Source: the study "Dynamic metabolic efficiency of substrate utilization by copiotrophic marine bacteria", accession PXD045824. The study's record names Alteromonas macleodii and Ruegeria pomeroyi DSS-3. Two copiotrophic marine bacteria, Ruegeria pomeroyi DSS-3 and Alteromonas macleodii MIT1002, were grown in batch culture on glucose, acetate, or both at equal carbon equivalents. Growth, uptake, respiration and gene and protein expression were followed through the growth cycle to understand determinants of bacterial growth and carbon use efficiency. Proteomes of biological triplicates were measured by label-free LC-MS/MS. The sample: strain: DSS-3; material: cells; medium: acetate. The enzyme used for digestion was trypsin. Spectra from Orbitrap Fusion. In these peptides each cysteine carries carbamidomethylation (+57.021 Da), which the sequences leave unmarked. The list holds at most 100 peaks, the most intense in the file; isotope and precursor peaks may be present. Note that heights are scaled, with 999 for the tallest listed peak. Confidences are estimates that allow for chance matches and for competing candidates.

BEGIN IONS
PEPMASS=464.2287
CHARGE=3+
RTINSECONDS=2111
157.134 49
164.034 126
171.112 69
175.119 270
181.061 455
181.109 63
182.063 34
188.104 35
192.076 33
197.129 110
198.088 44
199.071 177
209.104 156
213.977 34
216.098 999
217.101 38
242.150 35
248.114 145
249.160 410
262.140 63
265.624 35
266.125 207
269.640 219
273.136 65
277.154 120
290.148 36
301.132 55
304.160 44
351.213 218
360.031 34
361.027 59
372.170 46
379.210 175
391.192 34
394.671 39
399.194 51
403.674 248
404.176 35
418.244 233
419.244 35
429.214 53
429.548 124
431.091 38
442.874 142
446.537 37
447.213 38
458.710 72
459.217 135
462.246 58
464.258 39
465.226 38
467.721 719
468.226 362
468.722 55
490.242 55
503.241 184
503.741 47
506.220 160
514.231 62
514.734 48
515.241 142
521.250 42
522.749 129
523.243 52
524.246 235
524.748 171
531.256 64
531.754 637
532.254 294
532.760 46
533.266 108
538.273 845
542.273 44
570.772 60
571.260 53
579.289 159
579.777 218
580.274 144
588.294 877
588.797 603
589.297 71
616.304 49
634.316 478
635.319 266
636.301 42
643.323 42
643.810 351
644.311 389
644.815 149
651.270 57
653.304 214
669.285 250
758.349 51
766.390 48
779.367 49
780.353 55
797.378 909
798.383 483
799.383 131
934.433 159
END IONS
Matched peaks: y2 +DK at 262.140, y3 +R at 418.244, y4 +D at 533.266, y5 +T at 634.316, y6 +Y at 797.378, y6^2+ at 399.194, y7 +H at 934.433, y7^2+ at 467.721, y8^2+ +A at 503.241, y9^2+ +G at 531.754, y10^2+ +L at 588.294, b2 +SQ at 216.098, y5-H2O at 616.304, y6-H2O at 779.367, y6-NH3 at 780.353, y9-H2O^2+ at 522.749, y9-NH3^2+ at 523.243, y10-H2O^2+ at 579.289, y10-NH3^2+ at 579.777, y11-H2O^2+ at 643.323, y11-NH3^2+ at 643.810, b2-H2O at 198.088, b2-NH3 at 199.071, a2 at 188.104, int LG at 171.112, int AH-CO at 181.109, int AH at 209.104, int QL at 242.150, int GAH at 266.125, int HY-CO at 273.136, int HY at 301.132, int AHY at 372.170, int LGAH at 379.210, b2 M+1 at 217.101, y3 M+1 at 419.244, y7^2+ M+1 at 468.226, y8^2+ M+1 at 503.741, y9^2+ M+1 at 532.254, y9^2+ M+2 at 532.760, y10-NH3^2+ M+1 at 580.274, y10^2+ M+1 at 588.797, y10^2+ M+2 at 589.297, y5 M+1 at 635.319, y11-NH3^2+ M+1 at 644.311, y11-NH3^2+ M+2 at 644.815, y6 M+1 at 798.383, y6 M+2 at 799.383
Assignment: SQLGAHYTDRDK - 99%
PTMs: none
Chemical formula: C58H91N19O21
Calculated monoisotopic mass: 1389.6637 Da
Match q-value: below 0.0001
Source protein: site-specific DNA-methyltransferase (adenine-specific) (SPO1926, Q5LS45)
Precursor neutral mass: 1389.664 Da
Residues the ladder does not order: S1-Q2, D11-K12